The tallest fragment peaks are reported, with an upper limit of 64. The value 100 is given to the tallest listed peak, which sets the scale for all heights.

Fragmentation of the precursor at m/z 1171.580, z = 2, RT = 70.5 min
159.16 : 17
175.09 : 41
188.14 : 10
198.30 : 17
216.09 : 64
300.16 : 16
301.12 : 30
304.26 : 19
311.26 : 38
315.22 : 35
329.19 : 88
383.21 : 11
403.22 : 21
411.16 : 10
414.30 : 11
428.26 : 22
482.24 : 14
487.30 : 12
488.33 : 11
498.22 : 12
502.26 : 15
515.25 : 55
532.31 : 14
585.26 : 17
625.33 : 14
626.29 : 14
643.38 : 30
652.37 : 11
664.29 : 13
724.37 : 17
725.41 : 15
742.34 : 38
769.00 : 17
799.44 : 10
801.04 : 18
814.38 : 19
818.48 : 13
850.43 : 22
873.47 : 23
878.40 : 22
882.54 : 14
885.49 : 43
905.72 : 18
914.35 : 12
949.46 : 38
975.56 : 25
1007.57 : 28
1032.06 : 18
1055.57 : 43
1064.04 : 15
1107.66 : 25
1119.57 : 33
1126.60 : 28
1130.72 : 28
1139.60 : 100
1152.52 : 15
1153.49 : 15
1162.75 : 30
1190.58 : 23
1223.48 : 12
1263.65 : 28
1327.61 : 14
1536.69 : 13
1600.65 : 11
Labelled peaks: y1 +R (175.09) | y2 +E (304.26) | y3 +V (403.22) | y4 +V (502.26) | y7 +TQM(+15.99) (878.40) | y8 +A (949.46) | y10 +GI (1119.57) | y11 +A (1190.58) | y12 +H (1327.61) | y12 2+ (664.29) | y15 +GTD (1600.65) | y15 2+ (801.04) | y16 2+ +V (850.43) | y17 2+ +Q (914.35) | y18 2+ +W (1007.57) | y19 2+ +L (1064.04) | b2 +NT (216.09) | b3 +L (329.19) | b4 +W (515.25) | b5 +Q (643.38) | b6 +V (742.34) | b7 +G (799.44) | b10 +TDH (1152.52) | b11 +A (1223.48) | b3-H2O (311.26) | b4-NH3 (498.22) | b5-H2O (625.33) | b6-H2O (724.37) | b8-H2O (882.54) | b12-NH3 (1263.65) | a2 (188.14) | a3 (301.12) | a4 (487.30) | precursor-H2O 2+ (1162.75) | imm(W) (159.16)
First choice: NTLWQVGTDHAGIATQM(+15.99)VVER
Conf.: very strong, 99%
Close rivals: nothing close
Modifications: oxidation on M17 | Formula: C100H160N30O33S | Calculated mass: 2341.1485 Da | Share of listed intensity explained: 58% | Bond coverage: 15 of 20 | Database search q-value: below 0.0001 | Residues whose order the peaks leave open: N1-T2, T8-D9, G12-I13, T15-M17

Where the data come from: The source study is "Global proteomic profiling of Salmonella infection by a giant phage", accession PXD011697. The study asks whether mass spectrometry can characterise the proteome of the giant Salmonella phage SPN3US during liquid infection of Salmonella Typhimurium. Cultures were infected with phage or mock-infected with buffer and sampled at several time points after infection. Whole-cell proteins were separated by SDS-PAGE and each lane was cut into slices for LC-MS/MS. Sample details: organism: Salmonella enterica serovar Typhimurium; material: cells; medium: M9CA medium with glucose. For digestion, trypsin was used. Instrument used: Orbitrap Fusion Lumos. MS2 resolution: low (0.5 m/z tolerance).